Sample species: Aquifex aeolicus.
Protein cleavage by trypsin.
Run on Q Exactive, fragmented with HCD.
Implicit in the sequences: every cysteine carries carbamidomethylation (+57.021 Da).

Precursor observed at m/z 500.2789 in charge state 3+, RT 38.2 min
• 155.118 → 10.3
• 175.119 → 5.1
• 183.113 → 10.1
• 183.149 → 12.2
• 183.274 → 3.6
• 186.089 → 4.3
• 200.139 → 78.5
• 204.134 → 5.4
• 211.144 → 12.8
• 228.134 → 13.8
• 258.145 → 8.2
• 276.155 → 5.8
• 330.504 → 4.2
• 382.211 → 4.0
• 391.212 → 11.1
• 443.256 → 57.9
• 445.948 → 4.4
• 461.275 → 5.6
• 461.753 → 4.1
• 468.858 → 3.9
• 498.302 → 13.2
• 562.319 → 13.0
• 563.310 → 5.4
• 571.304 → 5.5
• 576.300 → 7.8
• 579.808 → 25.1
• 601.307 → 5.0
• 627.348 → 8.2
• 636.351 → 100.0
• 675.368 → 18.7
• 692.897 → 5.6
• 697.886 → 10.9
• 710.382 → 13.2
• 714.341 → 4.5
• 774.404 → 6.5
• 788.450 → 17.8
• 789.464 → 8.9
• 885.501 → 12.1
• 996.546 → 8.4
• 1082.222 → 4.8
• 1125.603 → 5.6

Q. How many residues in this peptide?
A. The peptide has 13 residues.

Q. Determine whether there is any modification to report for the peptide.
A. No, there is none to report.

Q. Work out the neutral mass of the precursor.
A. 1497.815 Da; that is (m/z − 1.00728) times 3.

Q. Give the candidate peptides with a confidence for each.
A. NIIIRDPDTGKEK
Confidence in the match: near certain, 99%

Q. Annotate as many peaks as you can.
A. y2 276.155; y4 461.275; y5 562.319; y7 774.404; y10++ 579.808; y11++ 636.351; y12++ 692.897; b2 228.134; y2-H2O 258.145; y4-H2O 443.256; y11-H2O++ 627.348; a2 200.139; int(IIRD) 498.302
Probable co-eluting peptide: LPIVDKEGK (2+), giving y2 204.134; b2 211.144; y5 576.300; y6 675.368; y7 788.450; y8 885.501